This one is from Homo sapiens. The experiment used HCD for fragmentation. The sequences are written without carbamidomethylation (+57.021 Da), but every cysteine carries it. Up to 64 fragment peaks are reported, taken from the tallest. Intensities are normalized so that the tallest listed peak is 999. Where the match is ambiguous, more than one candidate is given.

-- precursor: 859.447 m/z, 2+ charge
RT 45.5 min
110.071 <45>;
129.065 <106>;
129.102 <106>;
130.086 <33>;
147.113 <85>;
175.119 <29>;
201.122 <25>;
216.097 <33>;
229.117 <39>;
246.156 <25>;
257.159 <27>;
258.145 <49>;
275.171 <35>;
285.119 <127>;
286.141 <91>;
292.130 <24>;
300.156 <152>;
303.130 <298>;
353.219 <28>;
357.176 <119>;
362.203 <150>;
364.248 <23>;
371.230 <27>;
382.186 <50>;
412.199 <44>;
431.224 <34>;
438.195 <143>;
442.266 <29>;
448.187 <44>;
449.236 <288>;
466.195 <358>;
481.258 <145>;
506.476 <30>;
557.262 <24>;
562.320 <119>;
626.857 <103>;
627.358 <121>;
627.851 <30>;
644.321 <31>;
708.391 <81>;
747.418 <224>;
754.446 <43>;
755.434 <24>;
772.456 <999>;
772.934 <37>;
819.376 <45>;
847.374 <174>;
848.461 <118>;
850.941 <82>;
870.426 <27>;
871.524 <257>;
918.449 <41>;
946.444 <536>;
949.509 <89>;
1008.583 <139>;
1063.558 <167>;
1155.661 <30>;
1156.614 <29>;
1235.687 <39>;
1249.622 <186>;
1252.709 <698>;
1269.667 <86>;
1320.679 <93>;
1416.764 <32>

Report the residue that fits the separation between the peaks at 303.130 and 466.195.
The gap amounts to 163.065; the matching residue is tyrosine (Y) at residue mass 163.063.

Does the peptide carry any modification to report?
No, none.

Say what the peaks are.
110.071 immonium H, 129.102 y1-18, 130.086 y1-17, 147.113 y1, 201.122 internal LS, 216.097 internal SQ, 257.159 y2-18, 258.145 y2-17, 275.171 y2, 285.119 b3-18, 292.130 internal QY, 303.130 b3, 362.203 y3, 382.186 internal PFH, 431.224 y4-18, 438.195 a4, 448.187 b4-18, 449.236 y4, 466.195 b4, 481.258 internal PFHV, 562.320 y5, 626.857 y11^2, 627.358 y11^2 M+1, 708.391 y12^2, 754.446 y7-18, 755.434 y7-17, 772.456 y7, 819.376 a7, 847.374 b7, 850.941 parent-17^2, 871.524 y8, 918.449 a8, 946.444 b8, 1008.583 y9, 1155.661 y10, 1235.687 y11-17, 1252.709 y11, 1269.667 b11

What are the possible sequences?
1. SSQYPFHVPLLSSQK	99%

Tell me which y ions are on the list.
y1, y2, y3, y4, y5, y7, y8, y9, y10, y11 and y12.

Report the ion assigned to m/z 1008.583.
m/z 1008.583 is labelled y9, which refers to the last 9 residues (HVPLLSSQK), charge 1+.

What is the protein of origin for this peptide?
Lymphotoxin-alpha (LTA, P01374), residues 139 to 153.

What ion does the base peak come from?
m/z: 772.456 | Ion: y7 | Description: the last 7 residues (PLLSSQK), charge 1+